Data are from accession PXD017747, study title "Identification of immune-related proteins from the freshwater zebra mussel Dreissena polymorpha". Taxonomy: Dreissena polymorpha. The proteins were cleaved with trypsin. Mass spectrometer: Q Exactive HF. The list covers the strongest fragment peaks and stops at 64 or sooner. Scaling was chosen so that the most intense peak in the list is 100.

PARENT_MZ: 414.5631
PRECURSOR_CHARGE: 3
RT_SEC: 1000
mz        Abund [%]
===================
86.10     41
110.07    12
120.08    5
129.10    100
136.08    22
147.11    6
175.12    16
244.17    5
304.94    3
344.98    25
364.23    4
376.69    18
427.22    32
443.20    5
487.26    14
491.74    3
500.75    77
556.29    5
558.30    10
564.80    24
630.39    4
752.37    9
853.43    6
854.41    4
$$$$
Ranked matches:
* LKFTH[Carbamidomethyl]APQSR: good
Mods: carbamidomethylation on H5
Intensity explained: 60%
Protein's organism: Dreissena polymorpha
Neutral mass: 1240.667 Da
Interpreted peaks:
ion	m/z
imm. L/I	86.10
imm. H	110.07
imm. F	120.08
y1	175.12
y6++	376.69
y7++	427.22
internal FTH[Carbamidomethyl]	443.20
y4	487.26
y8-H2O++	491.74
y8++	500.75
y5	558.30
y9++	564.80
y6	752.37
y7	853.43